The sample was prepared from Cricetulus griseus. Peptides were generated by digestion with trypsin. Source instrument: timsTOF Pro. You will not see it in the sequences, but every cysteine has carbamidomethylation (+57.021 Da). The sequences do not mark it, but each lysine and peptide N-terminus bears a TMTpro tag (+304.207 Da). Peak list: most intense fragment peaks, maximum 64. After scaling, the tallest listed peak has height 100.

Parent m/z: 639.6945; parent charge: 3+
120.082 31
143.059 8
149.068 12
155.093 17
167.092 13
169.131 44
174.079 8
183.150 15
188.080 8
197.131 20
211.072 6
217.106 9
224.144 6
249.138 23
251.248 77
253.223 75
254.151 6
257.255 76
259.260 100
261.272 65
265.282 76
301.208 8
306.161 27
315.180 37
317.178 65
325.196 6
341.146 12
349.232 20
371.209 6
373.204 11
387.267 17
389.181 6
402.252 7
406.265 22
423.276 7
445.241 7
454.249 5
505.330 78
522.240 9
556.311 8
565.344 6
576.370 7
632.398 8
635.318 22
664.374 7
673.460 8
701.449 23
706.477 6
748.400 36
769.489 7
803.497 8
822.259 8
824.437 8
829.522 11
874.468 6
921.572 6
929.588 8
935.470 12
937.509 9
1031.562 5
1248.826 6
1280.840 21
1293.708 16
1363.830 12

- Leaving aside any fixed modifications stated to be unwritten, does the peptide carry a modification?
  No modifications to list.

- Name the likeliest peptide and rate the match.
  TVPVAGGPWLITDMR
Match confidence: 99%

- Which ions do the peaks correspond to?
  y2 (306.16), b1 (406.27), b2 (505.33), y4 (522.24), y5 (635.32), a4 (673.46), b4 (701.45), y6 (748.40), b6 (829.52)

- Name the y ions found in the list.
  y2, y4, y5 and y6.

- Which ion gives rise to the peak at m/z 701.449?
  Assignment for m/z 701.449: b4, i.e. the first 4 residues (TVPV), charge 1+.

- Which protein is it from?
  Suppressor of fused homolog (H671_3g9493, A0A061ICK6), residues 298 to 312 (other genes whose proteins hold it: 2).